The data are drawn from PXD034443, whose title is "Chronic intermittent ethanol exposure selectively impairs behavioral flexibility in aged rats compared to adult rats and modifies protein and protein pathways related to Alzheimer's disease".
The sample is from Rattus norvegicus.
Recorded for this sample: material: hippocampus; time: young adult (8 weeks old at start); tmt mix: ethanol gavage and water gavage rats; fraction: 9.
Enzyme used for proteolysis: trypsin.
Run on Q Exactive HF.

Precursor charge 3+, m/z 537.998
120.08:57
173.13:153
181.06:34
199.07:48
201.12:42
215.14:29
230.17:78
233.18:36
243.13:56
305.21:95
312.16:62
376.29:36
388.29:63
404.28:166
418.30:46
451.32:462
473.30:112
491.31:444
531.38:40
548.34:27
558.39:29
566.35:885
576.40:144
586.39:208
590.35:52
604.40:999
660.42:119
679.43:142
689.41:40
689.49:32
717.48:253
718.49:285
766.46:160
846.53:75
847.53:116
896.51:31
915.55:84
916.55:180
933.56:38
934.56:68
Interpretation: [TMTpro]-VSILESLDK[TMTpro]
Match probability: 0.99
Modified residues: a TMTpro tag on the N-terminus and a TMTpro tag on K9 | Chemical formula: C60[13C]14H128N12[15N]4O22 | Monoisotopic mass: 1610.9740 Da | Intensity explained: 77% | Backbone bonds with an ion: 8 of 8 | Precursor neutral mass: 1610.972 Da
Assigned peaks: 451.32 y1, 566.35 y2, 679.43 y3, 766.46 y4, 404.28 b1, 491.31 b2, 604.40 b3, 717.48 b4, 846.53 b5, 933.56 b6, 548.34 y2-H2O, 473.30 b2-H2O, 586.39 b3-H2O, 915.55 b6-H2O, 376.29 a1, 576.40 a3, 689.49 a4, 173.13 int. SI-CO, 201.12 int. SI, 215.14 int. LE-CO, 243.13 int. LE, 305.21 tag ion